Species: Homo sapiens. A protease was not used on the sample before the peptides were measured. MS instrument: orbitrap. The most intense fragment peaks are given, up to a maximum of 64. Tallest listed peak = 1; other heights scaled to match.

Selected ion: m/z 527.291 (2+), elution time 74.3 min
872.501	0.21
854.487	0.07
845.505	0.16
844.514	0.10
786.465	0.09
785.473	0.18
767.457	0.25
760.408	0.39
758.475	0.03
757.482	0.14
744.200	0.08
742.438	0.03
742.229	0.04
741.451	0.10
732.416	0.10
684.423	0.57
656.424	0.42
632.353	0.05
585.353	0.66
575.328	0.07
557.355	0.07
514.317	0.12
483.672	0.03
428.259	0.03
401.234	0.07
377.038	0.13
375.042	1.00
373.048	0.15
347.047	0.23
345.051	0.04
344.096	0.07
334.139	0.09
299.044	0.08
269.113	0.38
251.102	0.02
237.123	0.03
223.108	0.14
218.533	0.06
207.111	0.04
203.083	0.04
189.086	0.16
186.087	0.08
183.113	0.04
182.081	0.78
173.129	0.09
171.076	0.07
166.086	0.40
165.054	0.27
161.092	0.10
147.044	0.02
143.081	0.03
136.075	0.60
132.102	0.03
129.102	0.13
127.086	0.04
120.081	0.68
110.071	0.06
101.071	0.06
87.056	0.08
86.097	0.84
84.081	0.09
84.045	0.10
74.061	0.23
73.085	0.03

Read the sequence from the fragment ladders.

The 2+ precursor at m/z 527.291 corresponds to a neutral mass of 1052.567 Da.

b ladder as read from the N-terminus, with a proton (1.007) as the base:
b? 401.234: +400.227 = a gap, not read here
b? 514.317: +113.083 = L/I
b? 585.353: +71.036 = A
b? 684.423: +99.070 = V
b? 785.473: +101.050 = T
b? 872.501: +87.028 = S
MH+ - H2O - last b ion: 163.06 = Y

Reading, N- to C-terminus: [gap 400.227]LAVTSY (unresolved stretches are given as masses). L = Leu or Ile.

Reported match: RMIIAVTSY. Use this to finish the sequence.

400.227: RMI, 400.226 by calculation
Calculated mass 1052.569 Da; observed 1052.567 Da.

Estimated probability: 99%
Fragment ions:
* 182.081 = y1
* 269.113 = y2
* 401.234 = b3
* 514.317 = b4
* 585.353 = b5
* 684.423 = b6
* 785.473 = b7
* 872.501 = b8
* 251.102 = y2-18
* 767.457 = b7-18
* 854.487 = b8-18
* 557.355 = a5
* 656.424 = a6
* 161.092 = internal TS-28
* 171.076 = internal TS-18
* 189.086 = internal TS
* 74.061 = imm T
* 86.097 = imm L/I
* 136.075 = imm Y